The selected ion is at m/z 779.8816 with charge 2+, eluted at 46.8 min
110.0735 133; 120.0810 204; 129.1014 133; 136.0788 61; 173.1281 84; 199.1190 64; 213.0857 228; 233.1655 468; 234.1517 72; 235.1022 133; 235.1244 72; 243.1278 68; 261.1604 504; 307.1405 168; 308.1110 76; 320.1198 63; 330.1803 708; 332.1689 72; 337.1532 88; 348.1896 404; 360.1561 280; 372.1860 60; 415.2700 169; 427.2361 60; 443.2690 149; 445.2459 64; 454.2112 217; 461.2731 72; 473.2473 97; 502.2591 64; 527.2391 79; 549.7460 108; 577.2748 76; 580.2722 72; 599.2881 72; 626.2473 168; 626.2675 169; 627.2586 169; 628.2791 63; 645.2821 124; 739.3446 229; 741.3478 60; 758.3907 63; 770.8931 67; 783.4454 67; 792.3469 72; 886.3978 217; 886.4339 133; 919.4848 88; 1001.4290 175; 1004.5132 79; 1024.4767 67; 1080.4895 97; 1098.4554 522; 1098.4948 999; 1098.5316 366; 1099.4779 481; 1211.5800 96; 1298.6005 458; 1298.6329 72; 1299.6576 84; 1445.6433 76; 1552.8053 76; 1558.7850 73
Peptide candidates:
1. LFSLPDFIGDFC[Carbamidomethyl]K	0.99
Formula: C74H107N15O20S
Backbone bonds with an ion: 10 of 12
Measured neutral mass: 1557.749 Da
Ions assigned:
110.0735 133 ?; 120.0810 204 immonium F; 129.1014 133 y1-18; 136.0788 61 ?; 173.1281 84 ?; 199.1190 64 ?; 213.0857 228 internal PD; 233.1655 468 a2; 234.1517 72 ?; 235.1022 133 ?; 235.1244 72 ?; 243.1278 68 ?; 261.1604 504 b2; 307.1405 168 y2; 308.1110 76 ?; 320.1198 63 internal GDF; 330.1803 708 b3-18; 332.1689 72 ?; 337.1532 88 ?; 348.1896 404 b3; 360.1561 280 internal PDF; 372.1860 60 ?; 415.2700 169 ?; 427.2361 60 ?; 443.2690 149 b4-18; 445.2459 64 ?; 454.2112 217 y3; 461.2731 72 b4; 473.2473 97 ?; 502.2591 64 ?; 527.2391 79 ?; 549.7460 108 y9^2+; 577.2748 76 ?; 580.2722 72 ?; 599.2881 72 ?; 626.2473 168 ?; 626.2675 169 y5; 627.2586 169 ?; 628.2791 63 ?; 645.2821 124 internal PDFIGD; 739.3446 229 y6; 741.3478 60 ?; 758.3907 63 ?; 770.8931 67 precursor-18^2+; 783.4454 67 ?; 792.3469 72 ?; 886.3978 217 y7; 886.4339 133 ?; 919.4848 88 ?; 1001.4290 175 y8; 1004.5132 79 ?; 1024.4767 67 ?; 1080.4895 97 y9-18; 1098.4554 522 ?; 1098.4948 999 y9; 1098.5316 366 ?; 1099.4779 481 ?; 1211.5800 96 y10; 1298.6005 458 y11; 1298.6329 72 ?; 1299.6576 84 ?; 1445.6433 76 y12; 1552.8053 76 ?; 1558.7850 73 ?

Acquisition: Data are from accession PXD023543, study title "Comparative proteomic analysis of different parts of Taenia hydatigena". Sample from Taenia hydatigena. The study compares the proteomes of two parts of the larval cyst (Cysticercus tenuicollis) of the canine tapeworm Taenia hydatigena: the scolex (CS) and the cyst without the scolex (CWS). The cysts were collected from the mesentery of slaughtered sheep and profiled by label-free LC-MS/MS, with selected proteins validated by Western blotting. Peptides were generated by digestion with trypsin. The instrument in this experiment was TripleTOF 5600.